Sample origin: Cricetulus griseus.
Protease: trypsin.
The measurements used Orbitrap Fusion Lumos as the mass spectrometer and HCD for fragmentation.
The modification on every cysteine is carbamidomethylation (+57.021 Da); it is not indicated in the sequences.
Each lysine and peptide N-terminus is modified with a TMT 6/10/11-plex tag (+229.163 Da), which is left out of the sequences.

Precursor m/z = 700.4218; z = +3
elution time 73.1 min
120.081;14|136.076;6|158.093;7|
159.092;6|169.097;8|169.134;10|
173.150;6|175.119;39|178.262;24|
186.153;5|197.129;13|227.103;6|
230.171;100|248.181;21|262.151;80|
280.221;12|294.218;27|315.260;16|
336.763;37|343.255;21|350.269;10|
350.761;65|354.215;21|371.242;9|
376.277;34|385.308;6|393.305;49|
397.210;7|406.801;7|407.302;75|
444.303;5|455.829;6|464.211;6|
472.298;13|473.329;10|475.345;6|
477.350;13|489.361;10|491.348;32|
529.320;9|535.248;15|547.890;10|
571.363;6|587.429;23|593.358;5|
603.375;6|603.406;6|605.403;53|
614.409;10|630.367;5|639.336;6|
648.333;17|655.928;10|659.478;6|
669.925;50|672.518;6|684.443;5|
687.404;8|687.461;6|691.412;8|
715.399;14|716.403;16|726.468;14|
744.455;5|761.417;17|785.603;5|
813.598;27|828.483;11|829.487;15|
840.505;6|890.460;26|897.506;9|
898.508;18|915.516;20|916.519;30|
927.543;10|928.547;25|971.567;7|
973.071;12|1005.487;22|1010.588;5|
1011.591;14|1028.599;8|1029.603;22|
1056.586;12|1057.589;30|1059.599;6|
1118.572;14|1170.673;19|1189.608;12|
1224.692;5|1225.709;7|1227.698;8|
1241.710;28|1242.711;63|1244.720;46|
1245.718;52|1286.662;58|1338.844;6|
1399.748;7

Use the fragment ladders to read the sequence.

A neutral mass of 2098.244 Da follows from the precursor at m/z 700.4218 with charge 3+.

y-ion series, C-terminus onward, starting at 19.018 (water plus a proton):
y1 175.119: +156.101 = R
y2 262.151: +87.032 = S
y4 464.211: +202.060 = a gap, perhaps A + M, or D + S
y5 535.248: +71.037 = A
y6 648.333: +113.085 = L/I
y7 761.417: +113.084 = L/I
y8 890.460: +129.043 = E
y9 1005.487: +115.027 = D
y10 1118.572: +113.085 = L/I
y11 1189.608: +71.036 = A
y12 1286.662: +97.054 = P
y13 1399.748: +113.086 = L/I
From the last y ion up to MH+: 699.50 = a gap, perhaps K(+229.16) + L/I, after taking off the terminal +229.16

b series | from N-terminus | start H+ (1.007):
b1 587.429: +586.422 = K(+229.16) with the terminal +229.16
b3 813.598: +226.169 = a gap consistent with L/I + L/I
b? 1338.844: +525.246 = a stretch of undetermined residues

b 587.429 plus y 1399.748 differs from the neutral mass plus two protons by 113.08 = L/I

What the steps support is KLLPALDELLA[202.060]SR; they leave the rest open. L stands for leucine or isoleucine, which have the same mass.

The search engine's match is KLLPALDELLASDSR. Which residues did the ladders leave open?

- SD: calculated 202.059, observed 202.060
Total: 2098.240 Da calculated, 2098.244 Da from the precursor.

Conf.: secure, 99%
Ions assigned:
158.093,y1-17
175.119,y1
230.171,cleaved tag
262.151,y2
294.218,b1(2+)
350.761,b2(2+)
397.210,internal-PALD
407.302,b3(2+)
455.829,b4(2+)
464.211,y4
491.348,b5(2+)
535.248,y5
547.890,b6(2+)
587.429,b1
605.403,b7(2+)
639.336,internal-PALDEL
648.333,y6
669.925,b8(2+)
672.518,a2
726.468,b9(2+)
761.417,y7
785.603,a3
813.598,b3
890.460,y8
1005.487,y9
1118.572,y10
1189.608,y11
1286.662,y12
1338.844,b8
1399.748,y13